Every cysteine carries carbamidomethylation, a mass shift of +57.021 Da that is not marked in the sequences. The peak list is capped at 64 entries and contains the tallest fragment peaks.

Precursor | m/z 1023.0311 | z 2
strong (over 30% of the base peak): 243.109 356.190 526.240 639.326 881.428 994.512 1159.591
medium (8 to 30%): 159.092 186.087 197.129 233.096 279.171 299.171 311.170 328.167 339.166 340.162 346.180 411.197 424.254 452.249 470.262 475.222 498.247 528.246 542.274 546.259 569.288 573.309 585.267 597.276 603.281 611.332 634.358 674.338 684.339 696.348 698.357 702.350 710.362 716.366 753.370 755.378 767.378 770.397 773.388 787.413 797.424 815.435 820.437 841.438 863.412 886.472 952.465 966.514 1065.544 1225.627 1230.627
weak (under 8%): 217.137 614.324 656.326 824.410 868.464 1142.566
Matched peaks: imm W = 159.092, GGA internal = 186.087, b2-H2O = 197.129, GGQ internal = 243.109, y2 = 279.171, GQL internal = 299.171, b3-H2O = 328.167, PGGGA internal = 340.162, b3 = 346.180, TMIE internal = 475.222, PGGGAW internal = 526.240, y6 = 634.358, b7-H2O = 698.357, b7 = 716.366, b8-H2O = 797.424, b8 = 815.435, y7 = 820.437, b9-H2O = 868.464, b9 = 886.472, y12-NH3 = 1142.566, y12 = 1159.591, b14 = 1225.627, y13 = 1230.627
Likeliest peptide: ITMIEAGVAPGGGAWLGGQLF
Match probability: 0.90
Modifications: none | Chemical formula: C94H145N23O26S | Theoretical neutral mass: 2044.0452 Da | Bonds covered: 7 of 20 | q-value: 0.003 | Source protein: Thiazole biosynthetic enzyme (SMACR_06409, A0A8S8ZIK3) | Protein positions: 109-129 | Observed mass: 2044.048 Da

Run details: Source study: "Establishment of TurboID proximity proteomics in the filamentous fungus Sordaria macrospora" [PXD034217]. The sample comes from Sordaria macrospora. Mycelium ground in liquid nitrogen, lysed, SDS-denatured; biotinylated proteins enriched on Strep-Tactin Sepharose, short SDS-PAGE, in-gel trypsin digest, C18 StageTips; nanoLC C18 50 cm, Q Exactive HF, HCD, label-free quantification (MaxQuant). Conditions of this sample: material: mycelium; medium: Sordaria Westergaard's medium with 50 nM biotin and 40 mg/L arginine; time: 4 days growth; treatment: biotin boost 10 µM, 30 min; extract: biotin affinity purification (Strep-Tactin). The protease here was trypsin. Analysis was carried out on Q Exactive HF. These are deconvoluted peaks, so an ion of higher charge, the precursor included, can appear at its 1+ m/z.